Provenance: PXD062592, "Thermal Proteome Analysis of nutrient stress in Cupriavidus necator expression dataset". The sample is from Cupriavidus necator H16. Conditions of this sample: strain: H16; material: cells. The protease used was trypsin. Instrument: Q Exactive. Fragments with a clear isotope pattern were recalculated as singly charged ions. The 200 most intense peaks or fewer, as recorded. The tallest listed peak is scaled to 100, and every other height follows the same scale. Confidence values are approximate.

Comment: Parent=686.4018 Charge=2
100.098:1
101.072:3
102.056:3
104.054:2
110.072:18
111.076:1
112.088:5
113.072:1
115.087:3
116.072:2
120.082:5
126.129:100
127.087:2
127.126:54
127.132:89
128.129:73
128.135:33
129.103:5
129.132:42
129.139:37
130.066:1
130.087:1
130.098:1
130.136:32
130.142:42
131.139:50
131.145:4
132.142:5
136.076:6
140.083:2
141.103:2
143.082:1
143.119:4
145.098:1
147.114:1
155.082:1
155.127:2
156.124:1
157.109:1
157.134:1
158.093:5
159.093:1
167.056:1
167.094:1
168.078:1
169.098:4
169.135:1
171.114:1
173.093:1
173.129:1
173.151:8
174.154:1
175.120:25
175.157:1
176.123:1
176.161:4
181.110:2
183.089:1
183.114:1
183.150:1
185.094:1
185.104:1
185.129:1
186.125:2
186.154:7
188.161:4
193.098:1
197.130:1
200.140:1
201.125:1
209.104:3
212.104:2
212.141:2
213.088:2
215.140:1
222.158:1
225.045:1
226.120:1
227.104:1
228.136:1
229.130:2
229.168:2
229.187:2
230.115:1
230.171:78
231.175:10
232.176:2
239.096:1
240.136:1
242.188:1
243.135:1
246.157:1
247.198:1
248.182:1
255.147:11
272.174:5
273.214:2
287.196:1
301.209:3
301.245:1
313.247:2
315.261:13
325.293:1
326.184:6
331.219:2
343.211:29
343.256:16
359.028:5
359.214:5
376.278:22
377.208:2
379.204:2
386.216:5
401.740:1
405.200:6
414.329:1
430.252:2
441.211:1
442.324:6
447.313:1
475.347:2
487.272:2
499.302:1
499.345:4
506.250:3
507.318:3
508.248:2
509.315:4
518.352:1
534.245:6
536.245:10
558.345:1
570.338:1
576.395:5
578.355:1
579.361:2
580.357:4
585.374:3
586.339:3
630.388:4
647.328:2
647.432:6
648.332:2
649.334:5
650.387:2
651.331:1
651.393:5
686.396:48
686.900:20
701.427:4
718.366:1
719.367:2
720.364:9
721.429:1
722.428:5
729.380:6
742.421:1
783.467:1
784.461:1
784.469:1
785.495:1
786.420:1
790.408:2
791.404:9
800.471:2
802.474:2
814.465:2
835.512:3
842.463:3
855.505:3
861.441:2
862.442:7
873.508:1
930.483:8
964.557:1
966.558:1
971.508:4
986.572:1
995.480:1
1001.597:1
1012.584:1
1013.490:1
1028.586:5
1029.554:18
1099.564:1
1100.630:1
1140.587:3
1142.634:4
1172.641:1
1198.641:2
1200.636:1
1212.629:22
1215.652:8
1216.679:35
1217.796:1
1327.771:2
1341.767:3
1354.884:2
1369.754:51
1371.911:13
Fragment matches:
mz,ion
175.120,y1
272.174,y2
343.211,y3
499.302,y5
570.338,y6
742.421,y8
930.483,y10
1029.554,y11
343.256,b1
442.324,b2
499.345,b3
630.388,b4
701.427,b5
802.474,b6
873.508,b7
1100.630,b10
157.109,y1-H2O
158.093,y1-NH3
255.147,y2-NH3
326.184,y3-NH3
784.461,b6-H2O
855.505,b7-H2O
315.261,a1
414.329,a2
212.104,int. TAG-H2O
228.136,int. AGV
230.115,int. TAG
104.054,M immonium
112.088,R-NH3 immonium
230.171,whole tag
126.129,reporter
127.126,reporter
127.132,reporter
128.129,reporter
128.135,reporter
129.132,reporter
129.139,reporter
130.136,reporter
130.142,reporter
131.139,reporter
131.145,reporter
132.142,reporter 13C
176.123,y1 13C
231.175,whole tag 13C
232.176,whole tag 13C2
Proposed peptides:
* [TMT6plex]-IVGMATAGVAPR: 99%
Elemental formula: C57[13C]4H107N16[15N]O16S | Monoisotopic mass: 1370.7907 Da | Precursor mass error: -1.2 ppm | Matched intensity: 59% | Cleavages seen: 10 of 11 | Protein match: Beta-ketoadipyl-CoA thiolase (pcaF, Q0K4S3) | Residues: 281-292 | Observed mass: 1370.789 Da